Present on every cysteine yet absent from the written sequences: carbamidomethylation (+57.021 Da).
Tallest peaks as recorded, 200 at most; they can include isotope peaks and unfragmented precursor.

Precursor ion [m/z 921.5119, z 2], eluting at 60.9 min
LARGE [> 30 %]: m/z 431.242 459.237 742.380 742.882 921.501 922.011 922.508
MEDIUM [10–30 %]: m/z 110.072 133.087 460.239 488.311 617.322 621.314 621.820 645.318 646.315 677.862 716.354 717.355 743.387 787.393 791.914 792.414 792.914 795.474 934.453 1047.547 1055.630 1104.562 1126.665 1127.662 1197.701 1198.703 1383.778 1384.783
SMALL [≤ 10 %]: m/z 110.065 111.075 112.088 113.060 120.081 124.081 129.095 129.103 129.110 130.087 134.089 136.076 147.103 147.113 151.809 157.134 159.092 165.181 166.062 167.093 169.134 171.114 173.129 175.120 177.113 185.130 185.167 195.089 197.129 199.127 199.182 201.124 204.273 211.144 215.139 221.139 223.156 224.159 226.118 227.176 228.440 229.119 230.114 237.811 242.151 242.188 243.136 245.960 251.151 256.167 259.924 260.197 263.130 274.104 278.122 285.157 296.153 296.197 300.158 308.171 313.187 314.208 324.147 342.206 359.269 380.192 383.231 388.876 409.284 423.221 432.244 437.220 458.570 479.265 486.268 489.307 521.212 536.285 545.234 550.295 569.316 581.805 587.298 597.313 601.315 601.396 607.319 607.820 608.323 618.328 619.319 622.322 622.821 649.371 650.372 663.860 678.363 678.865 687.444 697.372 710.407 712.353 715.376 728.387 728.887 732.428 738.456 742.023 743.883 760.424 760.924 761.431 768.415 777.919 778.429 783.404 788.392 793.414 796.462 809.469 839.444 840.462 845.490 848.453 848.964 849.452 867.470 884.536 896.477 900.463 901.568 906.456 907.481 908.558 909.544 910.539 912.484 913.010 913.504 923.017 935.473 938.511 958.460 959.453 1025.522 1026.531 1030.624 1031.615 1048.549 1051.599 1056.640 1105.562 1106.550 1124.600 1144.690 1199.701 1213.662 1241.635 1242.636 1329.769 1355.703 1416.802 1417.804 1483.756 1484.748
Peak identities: y1 = 147.113, y2 = 260.197, y3 = 359.269, y4 = 488.311, y5 = 601.396, y6 = 738.456, y7 = 795.474, y8 = 908.558, y9 = 1055.630, y10 = 1126.665, y11 = 1197.701, y12 = 1383.778, y13++ = 760.924, b4 = 459.237, b5 = 645.318, b6 = 716.354, b7 = 787.393, b8 = 934.453, b9 = 1047.547, b10 = 1104.562, b11 = 1241.635, b11++ = 621.314, b12++ = 677.862, b13 = 1483.756, b13++ = 742.380, b14++ = 791.914, b15++ = 848.453, y1-H2O = 129.103, y1-NH3 = 130.087, y2-H2O = 242.188, b14-NH3++ = 783.404, b15-H2O++ = 839.444, a4 = 431.242, a5 = 617.322, precursor-NH3++ = 913.010, int GH-CO = 167.093, int LG = 171.114, int GH = 195.089, int EV-CO = 201.124, int PL = 211.144, int LE-CO = 215.139, int LH-CO = 223.156, int EV = 229.119, int LE = 243.136, int LH = 251.151, int HW-CO = 296.153, int LGH = 308.171, int HW = 324.147, int LEV = 342.206, int HLE = 380.192, int HLEV = 479.265, immonium H = 110.072, immonium F = 120.081, immonium W = 159.092, immonium H 13C = 111.075, int LH-CO 13C = 224.159, a4 13C = 432.244, b4 13C = 460.239, a5 13C = 618.328, b11++ 13C = 621.820, b11++ 13C2 = 622.322, b11++ 13C3 = 622.821, b12++ 13C = 678.363, b12++ 13C2 = 678.865, b6 13C = 717.355, b13++ 13C = 742.882, b13++ 13C2 = 743.387, b13++ 13C3 = 743.883, y13++ 13C = 761.431, b7 13C = 788.392, b14++ 13C = 792.414, b14++ 13C2 = 792.914, b14++ 13C3 = 793.414, precursor-NH3++ 13C = 913.504, b9 13C = 1048.549, y9 13C = 1056.640, b10 13C = 1105.562, y10 13C = 1127.662, y11 13C = 1198.703, y11 13C2 = 1199.701, b11 13C = 1242.636, y12 13C = 1384.783, b13 13C = 1484.748
Putative IDs:
#1 [Gln->pyro-Glu]-QPLHWAAFLGHLEVLK	high, 99%
PTMs: cyclisation to pyroglutamate on the N-terminus; Molecular formula: C90H132N22O20; Explained intensity: 62%; Protein: Serine/threonine-protein phosphatase 6 regulatory ankyrin repeat subunit C (ANKRD52, Q8NB46); Species: Homo sapiens; Observed mass: 1841.009 Da

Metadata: The sample was taken from Homo sapiens. Protein digestion was performed with trypsin. Method used for fragmentation: HCD.